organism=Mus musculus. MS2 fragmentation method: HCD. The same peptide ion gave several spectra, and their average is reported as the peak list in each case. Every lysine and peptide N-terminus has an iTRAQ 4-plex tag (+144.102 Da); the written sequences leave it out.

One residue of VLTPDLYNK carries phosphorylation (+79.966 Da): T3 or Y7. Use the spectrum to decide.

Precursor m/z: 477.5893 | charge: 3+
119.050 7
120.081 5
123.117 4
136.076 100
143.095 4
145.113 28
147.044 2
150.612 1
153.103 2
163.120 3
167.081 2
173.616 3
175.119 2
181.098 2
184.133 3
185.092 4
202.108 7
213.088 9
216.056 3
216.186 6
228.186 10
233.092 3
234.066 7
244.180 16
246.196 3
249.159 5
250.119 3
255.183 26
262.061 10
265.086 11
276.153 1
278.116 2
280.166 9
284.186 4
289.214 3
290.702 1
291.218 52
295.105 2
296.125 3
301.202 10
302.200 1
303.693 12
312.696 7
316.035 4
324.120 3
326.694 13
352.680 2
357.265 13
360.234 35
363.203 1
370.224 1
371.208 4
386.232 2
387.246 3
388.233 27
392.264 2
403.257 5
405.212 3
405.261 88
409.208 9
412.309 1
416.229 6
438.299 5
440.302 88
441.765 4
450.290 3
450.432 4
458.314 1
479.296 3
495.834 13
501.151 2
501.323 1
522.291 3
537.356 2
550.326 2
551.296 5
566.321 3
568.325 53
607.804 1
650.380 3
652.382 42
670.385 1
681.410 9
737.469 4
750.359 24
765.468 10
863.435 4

T3 accounts for y3 at 568.325, y4 at 681.410 and b5 at 750.359, which Y7 cannot do. The site is T3: VLT(ph)PDLYNK.

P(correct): 99%
Peak identities: 291.218 y1 +K, 405.261 y2 +N, 568.325 y3 +Y, 681.410 y4 +L, 244.180 b1 +V, 357.265 b2 +L, 750.359 b5 +T(ph)PD, 863.435 b6 +L, 387.246 y2-H2O, 388.233 y2-NH3, 551.296 y3-NH3, 276.153 y3-NH3 2+, 440.302 b3-H3PO4, 537.356 b4-H3PO4, 652.382 b5-H3PO4, 765.468 b6-H3PO4, 216.186 a1, 185.092 int(PD-CO), 213.088 int(PD), 250.119 int(YN-CO), 278.116 int(YN), 295.105 int(LT(ph)), 136.076 immonium Y, 145.113 cleaved tag